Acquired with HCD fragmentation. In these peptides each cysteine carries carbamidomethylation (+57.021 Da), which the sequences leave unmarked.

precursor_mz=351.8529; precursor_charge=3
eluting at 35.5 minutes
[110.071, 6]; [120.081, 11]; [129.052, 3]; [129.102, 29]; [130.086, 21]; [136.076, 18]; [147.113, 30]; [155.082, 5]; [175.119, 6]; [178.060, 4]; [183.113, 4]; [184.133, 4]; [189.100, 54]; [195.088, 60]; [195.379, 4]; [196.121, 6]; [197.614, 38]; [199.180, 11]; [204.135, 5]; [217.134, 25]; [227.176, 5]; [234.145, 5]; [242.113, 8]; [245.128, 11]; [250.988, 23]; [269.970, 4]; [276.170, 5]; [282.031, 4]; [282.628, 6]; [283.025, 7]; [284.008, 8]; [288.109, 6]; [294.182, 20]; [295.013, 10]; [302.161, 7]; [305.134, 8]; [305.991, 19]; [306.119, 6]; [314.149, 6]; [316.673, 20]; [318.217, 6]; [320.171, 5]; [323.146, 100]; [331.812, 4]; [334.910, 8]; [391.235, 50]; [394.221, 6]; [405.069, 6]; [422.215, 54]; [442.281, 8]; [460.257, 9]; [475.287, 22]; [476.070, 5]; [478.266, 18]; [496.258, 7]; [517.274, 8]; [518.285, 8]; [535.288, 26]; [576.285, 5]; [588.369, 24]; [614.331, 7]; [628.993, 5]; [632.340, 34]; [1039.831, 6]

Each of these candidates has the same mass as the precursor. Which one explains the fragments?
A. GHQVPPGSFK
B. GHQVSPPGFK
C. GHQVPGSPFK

(C)

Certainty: 99%
Labelled peaks: {"147.11": "y1+", "294.18": "y2+", "391.24": "y3+", "196.12": "y3++", "478.27": "y4+", "535.29": "y5+", "632.34": "y6+", "316.67": "y6++", "195.09": "b2+", "323.15": "b3+", "422.22": "b4+", "576.29": "b6+", "129.10": "y1-H2O+", "130.09": "y1-NH3+", "276.17": "y2-H2O+", "460.26": "y4-H2O+", "517.27": "y5-H2O+", "614.33": "y6-H2O+", "305.13": "b3-H2O+", "306.12": "b3-NH3+", "394.22": "a4+", "155.08": "PG internal", "217.13": "PF-CO internal", "242.11": "PGS internal", "245.13": "PF internal", "110.07": "imm. H", "120.08": "imm. F"}